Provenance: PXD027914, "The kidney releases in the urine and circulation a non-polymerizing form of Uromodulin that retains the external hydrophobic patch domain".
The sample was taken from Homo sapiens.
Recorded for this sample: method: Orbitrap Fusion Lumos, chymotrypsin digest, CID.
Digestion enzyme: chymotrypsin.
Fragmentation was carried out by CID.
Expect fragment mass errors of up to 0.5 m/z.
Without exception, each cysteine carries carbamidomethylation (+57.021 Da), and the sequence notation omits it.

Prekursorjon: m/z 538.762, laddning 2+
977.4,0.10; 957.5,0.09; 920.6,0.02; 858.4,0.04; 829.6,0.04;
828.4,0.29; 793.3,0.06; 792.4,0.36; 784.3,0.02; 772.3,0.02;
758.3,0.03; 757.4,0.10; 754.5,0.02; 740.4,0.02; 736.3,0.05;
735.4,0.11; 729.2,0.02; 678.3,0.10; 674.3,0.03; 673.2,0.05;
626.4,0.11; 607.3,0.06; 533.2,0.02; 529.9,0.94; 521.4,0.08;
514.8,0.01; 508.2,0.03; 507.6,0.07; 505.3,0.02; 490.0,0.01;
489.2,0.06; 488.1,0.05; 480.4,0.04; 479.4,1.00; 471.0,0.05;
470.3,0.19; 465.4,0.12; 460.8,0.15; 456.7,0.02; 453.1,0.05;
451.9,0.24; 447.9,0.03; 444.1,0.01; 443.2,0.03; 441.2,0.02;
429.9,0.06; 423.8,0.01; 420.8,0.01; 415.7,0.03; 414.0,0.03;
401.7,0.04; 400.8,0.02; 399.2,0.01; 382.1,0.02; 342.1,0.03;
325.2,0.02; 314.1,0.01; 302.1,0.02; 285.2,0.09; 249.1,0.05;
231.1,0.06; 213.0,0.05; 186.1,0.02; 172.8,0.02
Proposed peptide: VGQGGARMAET, secure
Calculated mass: 1075.5080 Da; Share of listed intensity explained: 78%; Stretches of unproven order: none
Assignments: y2 249.1; y5 607.3; y6 678.3; y7 735.4; y8 792.4; y9++ 460.8; y10 977.4; y10++ 489.2; b3 285.2; b4 342.1; b5 399.2; b6 470.3; b7 626.4; b8 757.4; b9 828.4; b10 957.5; b10++ 479.4; y2-H2O 231.1; y9-H2O++ 451.9; precursor-H2O++ 529.9; y7 isotope 736.3; b8 isotope 758.3; y8 isotope 793.3; b9 isotope 829.6